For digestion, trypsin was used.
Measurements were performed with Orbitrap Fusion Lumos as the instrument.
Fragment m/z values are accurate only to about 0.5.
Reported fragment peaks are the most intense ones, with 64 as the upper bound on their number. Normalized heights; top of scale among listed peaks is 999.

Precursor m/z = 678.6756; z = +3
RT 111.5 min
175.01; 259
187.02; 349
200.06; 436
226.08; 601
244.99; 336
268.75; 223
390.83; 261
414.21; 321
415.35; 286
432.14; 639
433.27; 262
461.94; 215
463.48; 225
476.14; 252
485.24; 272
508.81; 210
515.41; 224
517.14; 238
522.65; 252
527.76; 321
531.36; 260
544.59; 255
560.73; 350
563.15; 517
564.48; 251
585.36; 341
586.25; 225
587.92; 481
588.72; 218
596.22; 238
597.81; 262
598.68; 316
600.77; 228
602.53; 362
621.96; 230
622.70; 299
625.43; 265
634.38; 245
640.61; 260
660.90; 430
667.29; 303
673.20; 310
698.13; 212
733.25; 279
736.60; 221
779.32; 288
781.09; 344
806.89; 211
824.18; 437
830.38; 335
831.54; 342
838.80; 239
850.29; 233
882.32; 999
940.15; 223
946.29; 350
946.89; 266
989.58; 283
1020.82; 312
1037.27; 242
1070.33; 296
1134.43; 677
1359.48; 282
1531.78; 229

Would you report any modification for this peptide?
Yes. Modification(s): oxidation on M18.

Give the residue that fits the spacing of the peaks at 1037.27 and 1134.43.
For a gap of 97.16, the match is proline (P), with residue mass 97.05.

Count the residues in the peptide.
19 residues.

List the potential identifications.
AAGASGFLPKPFDPDQLM[+15.9949]R, 99%

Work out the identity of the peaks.
175.01 y1, 200.06 b3, 563.15 y4, 622.70 y10-H2O 2+, 736.60 b15 2+ or y12 2+, 838.80 y14 2+, 882.32 y15 2+, 946.29 y17 2+, 1037.27 y8, 1134.43 y9, 1359.48 y11

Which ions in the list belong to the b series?
b3.